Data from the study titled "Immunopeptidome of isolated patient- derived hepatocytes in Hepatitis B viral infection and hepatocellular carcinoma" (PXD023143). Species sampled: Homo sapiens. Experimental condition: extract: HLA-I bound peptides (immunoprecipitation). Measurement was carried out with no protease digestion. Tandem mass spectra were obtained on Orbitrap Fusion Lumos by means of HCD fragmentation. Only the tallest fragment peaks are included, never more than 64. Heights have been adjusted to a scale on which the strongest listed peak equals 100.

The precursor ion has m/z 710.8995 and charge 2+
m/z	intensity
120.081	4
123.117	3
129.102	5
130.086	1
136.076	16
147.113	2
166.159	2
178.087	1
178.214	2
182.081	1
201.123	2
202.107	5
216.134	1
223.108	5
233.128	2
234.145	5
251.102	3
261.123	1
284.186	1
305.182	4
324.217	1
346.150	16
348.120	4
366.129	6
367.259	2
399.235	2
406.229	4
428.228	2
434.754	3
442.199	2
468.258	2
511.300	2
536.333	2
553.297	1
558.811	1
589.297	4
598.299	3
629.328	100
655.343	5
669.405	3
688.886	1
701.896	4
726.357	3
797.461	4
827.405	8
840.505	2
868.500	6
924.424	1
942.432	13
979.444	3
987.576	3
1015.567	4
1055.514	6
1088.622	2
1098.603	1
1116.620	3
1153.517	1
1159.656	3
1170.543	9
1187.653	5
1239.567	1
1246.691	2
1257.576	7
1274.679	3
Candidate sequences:
- GRAITGIQAFTASK	very high
Modifications: none; Chemical formula: C62H105N19O19; Theoretical neutral mass: 1419.7834 Da; Precursor error: +0.7 ppm; Bonds covered: 7 of 13; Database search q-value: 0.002; Protein: Glutaryl-CoA dehydrogenase, mitochondrial (GCDH, Q92947); Organism: Homo sapiens; Neutral mass: 1419.784 Da; Stretches of unproven order: G1-I7
Labelled peaks: 629.33 b13-NH3++, 868.50 b9, 1187.65 b12, 129.10 y1-H2O, 234.15 y2, 1015.57 b10, 701.90 prec-H2O++, 406.23 y4, 305.18 y3, 797.46 b8, 120.08 immonium F, 434.75 b9++, 1274.68 b13, 669.41 b7, 987.58 a10, 1116.62 b11, 1159.66 a12, 147.11 y1, 399.24 b8++, 840.51 a9, 1246.69 a13, 1088.62 a11, 216.13 y2-H2O, 558.81 b11++, 130.09 y1-NH3, 553.30 y5, 1098.60 b11-H2O